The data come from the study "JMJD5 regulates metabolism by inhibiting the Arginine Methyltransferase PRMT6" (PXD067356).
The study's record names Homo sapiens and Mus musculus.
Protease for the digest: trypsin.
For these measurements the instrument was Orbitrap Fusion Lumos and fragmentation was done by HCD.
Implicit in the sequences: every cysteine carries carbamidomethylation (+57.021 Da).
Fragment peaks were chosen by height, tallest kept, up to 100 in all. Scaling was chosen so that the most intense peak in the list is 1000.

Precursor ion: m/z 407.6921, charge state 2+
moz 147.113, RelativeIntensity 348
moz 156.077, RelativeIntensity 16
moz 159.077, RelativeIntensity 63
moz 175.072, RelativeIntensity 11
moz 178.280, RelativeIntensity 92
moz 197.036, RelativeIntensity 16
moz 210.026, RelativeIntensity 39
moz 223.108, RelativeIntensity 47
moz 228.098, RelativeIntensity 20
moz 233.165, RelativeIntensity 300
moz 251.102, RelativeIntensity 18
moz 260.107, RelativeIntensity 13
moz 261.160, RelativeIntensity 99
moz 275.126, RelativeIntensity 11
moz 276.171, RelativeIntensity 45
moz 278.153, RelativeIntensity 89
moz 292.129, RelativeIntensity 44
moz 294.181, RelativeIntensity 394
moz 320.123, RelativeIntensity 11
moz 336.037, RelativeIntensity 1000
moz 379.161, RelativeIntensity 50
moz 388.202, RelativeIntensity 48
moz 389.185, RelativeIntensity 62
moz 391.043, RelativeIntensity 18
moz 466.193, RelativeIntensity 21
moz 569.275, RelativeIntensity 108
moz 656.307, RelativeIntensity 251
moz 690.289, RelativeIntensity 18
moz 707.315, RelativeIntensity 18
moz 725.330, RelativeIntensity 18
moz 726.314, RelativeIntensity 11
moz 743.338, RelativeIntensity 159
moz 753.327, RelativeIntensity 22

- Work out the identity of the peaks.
  y1 = 147.113 | y2 = 278.153 | y4 = 569.275 | y5 = 656.307 | y6 = 743.338 | b2 = 159.077 | y3-18 = 388.202 | y3-17 = 389.185 | y6-18 = 725.330 | y6-17 = 726.314 | b3-18 = 228.098 | internal SYQ = 379.161 | internal SSYQ = 466.193

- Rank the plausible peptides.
  ASSYQMK (confident)

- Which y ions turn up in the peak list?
  y1, y2, y4, y5 and y6.

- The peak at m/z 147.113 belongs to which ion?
  The annotation at m/z 147.113 is y1, which stands for the last residue (K), charge 1+.

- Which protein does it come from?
  Terminal uridylyltransferase 4 (TUT4, Q5TAX3, Homo sapiens), residues 143 to 149.

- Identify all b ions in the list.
  b2.